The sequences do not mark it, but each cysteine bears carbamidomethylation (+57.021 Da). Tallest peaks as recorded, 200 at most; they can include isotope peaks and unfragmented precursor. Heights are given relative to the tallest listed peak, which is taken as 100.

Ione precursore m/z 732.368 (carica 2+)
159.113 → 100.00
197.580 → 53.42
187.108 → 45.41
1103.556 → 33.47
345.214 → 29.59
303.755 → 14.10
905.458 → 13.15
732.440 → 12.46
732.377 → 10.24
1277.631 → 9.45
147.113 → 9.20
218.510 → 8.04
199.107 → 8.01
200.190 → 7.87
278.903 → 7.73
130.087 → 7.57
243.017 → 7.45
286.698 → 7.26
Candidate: SVSSPTSSSTPTPTK, 0.90
Mods: none
Taxon: Equus caballus
Neutral mass: 1462.721 Da
Stretches of unproven order: S1-V2, P5-T6, S7-T12, P13-T14
Explained peaks:
y(1)+	147.113
y(3)+	345.214
y(9)+	905.458
y(11)+	1103.556
y(13)+	1277.631
b(2)+	187.108
y(1)-NH3+	130.087
a(2)+	159.113
internal PT	199.107

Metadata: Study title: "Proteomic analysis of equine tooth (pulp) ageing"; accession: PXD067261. Source species: Equus caballus. Protein cleavage by trypsin. The instrument used was Q Exactive HF.